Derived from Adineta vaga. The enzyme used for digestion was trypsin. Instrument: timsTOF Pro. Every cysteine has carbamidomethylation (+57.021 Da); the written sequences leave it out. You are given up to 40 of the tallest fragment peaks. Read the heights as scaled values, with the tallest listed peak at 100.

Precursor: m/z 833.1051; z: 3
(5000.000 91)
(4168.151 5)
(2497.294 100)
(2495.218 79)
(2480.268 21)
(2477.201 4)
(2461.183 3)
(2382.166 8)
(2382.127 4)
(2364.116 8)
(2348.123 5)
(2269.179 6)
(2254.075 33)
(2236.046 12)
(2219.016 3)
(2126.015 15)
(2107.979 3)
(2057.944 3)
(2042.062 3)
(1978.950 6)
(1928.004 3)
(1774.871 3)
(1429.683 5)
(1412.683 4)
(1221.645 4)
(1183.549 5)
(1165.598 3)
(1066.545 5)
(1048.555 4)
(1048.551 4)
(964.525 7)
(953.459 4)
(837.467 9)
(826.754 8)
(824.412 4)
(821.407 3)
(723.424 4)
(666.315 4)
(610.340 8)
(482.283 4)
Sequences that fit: {"IDQVNHVLELDQQQNIQGLHR": "highly likely"}
Molecular formula: C106H173N35O35; Theoretical neutral mass: 2496.2833 Da; Observed mass: 2496.293 Da; Order not shown by the fragments: I1-D2, Q3-V4, H6-E9, L10-D11, G18-R21
Assigned peaks:
- 482.28: y4
- 610.34: y5
- 723.42: y6
- 837.47: y7
- 1048.55: b9
- 1221.65: y10
- 1774.87: b15
- 1928.00: y16
- 2042.06: y17
- 2269.18: y19
- 2497.29: prec
Probably mixed in: LQQFFNHHMFVLEQEEYKK, charge 3, m/z 832.41; its peaks: y6 824.41, y7 953.46, y8 1066.55, b9 1183.55, b11 1429.68, y15 1978.95, b16 2057.94, y16 2126.02, y17 2254.08, y18 2382.13